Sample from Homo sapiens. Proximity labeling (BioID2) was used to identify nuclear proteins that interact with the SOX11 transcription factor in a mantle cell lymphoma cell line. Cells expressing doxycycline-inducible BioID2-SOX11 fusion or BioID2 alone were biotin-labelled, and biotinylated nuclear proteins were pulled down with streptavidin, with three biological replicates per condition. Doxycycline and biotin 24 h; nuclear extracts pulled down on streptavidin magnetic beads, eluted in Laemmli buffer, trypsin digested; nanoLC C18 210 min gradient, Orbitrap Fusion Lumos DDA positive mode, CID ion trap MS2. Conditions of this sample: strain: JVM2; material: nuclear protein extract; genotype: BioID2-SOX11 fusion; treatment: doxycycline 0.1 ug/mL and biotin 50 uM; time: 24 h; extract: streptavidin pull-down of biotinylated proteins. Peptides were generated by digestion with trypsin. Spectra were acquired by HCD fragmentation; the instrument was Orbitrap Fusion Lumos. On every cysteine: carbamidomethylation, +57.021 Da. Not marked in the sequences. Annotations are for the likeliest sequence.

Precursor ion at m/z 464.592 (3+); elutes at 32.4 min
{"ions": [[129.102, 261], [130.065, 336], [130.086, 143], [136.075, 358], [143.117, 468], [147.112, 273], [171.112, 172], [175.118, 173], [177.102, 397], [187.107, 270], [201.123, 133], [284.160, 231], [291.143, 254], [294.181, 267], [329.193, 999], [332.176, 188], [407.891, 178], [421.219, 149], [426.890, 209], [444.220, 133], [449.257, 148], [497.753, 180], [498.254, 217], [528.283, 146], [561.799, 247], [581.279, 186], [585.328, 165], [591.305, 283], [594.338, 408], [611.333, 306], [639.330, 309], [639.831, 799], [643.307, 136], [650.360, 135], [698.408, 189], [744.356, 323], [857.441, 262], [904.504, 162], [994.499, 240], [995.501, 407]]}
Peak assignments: none
Top candidate: unassigned